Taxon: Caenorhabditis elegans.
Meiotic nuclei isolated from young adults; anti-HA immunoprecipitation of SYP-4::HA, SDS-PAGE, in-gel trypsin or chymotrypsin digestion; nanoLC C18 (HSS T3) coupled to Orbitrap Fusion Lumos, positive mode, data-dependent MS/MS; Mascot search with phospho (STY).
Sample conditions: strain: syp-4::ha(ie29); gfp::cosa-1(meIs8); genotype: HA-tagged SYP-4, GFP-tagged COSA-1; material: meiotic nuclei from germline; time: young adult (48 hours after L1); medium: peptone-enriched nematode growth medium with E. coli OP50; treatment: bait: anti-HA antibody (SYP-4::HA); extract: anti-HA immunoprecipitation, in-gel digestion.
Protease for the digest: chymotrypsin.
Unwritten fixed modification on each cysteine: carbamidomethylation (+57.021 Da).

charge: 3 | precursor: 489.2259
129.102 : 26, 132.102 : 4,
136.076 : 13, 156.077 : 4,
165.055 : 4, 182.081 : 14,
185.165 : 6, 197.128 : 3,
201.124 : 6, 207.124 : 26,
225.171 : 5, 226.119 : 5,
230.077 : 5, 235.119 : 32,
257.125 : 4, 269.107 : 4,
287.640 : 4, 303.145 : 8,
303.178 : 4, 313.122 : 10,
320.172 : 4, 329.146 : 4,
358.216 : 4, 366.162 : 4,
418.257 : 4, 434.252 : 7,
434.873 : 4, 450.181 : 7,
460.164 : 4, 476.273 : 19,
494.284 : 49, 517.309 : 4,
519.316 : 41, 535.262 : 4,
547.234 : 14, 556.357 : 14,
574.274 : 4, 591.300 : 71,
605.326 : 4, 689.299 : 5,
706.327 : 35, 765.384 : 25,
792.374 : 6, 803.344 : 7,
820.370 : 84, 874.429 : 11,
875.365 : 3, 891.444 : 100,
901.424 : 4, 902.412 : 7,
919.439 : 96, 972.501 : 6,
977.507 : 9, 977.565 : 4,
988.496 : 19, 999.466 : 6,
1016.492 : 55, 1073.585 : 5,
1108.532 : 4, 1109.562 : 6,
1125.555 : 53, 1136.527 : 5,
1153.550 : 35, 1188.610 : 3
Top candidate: RYRN(deam)DNVPHMY (0.80) / RYR(cit)NDNVPHMY (0.20)
Localization is not certain.
From protein: Cytochrome b-c1 complex subunit 1, mitochondrial (ucr-1, P98080); Position in protein: 264-274; Observed mass: 1464.656 Da
Ions assigned, taking the likeliest candidate:
129.102 : 26 n/a, 132.102 : 4 n/a,
136.076 : 13 Imm-Y, 156.077 : 4 n/a,
165.055 : 4 n/a, 182.081 : 14 y1,
185.165 : 6 n/a, 197.128 : 3 int VP,
201.124 : 6 n/a, 207.124 : 26 int PH-CO,
225.171 : 5 n/a, 226.119 : 5 n/a,
230.077 : 5 int DN, 235.119 : 32 int PH,
257.125 : 4 n/a, 269.107 : 4 int HM,
287.640 : 4 b4-NH3++, 303.145 : 8 b2-NH3,
303.178 : 4 n/a, 313.122 : 10 y2,
320.172 : 4 b2, 329.146 : 4 int DNV,
358.216 : 4 n/a, 366.162 : 4 int PHM,
418.257 : 4 n/a, 434.252 : 7 n/a,
434.873 : 4 n/a, 450.181 : 7 y3,
460.164 : 4 n/a, 476.273 : 19 b3,
494.284 : 49 n/a, 517.309 : 4 n/a,
519.316 : 41 n/a, 535.262 : 4 n/a,
547.234 : 14 y4, 556.357 : 14 n/a,
574.274 : 4 b4-NH3, 591.300 : 71 b4,
605.326 : 4 n/a, 689.299 : 5 b5-NH3,
706.327 : 35 b5, 765.384 : 25 n/a,
792.374 : 6 a6, 803.344 : 7 b6-NH3,
820.370 : 84 b6, 874.429 : 11 n/a,
875.365 : 3 y7, 891.444 : 100 a7,
901.424 : 4 b7-H2O, 902.412 : 7 b7-NH3,
919.439 : 96 b7, 972.501 : 6 n/a,
977.507 : 9 n/a, 977.565 : 4 n/a,
988.496 : 19 a8, 999.466 : 6 b8-NH3,
1016.492 : 55 b8, 1073.585 : 5 n/a,
1108.532 : 4 n/a, 1109.562 : 6 n/a,
1125.555 : 53 a9, 1136.527 : 5 b9-NH3,
1153.550 : 35 b9, 1188.610 : 3 n/a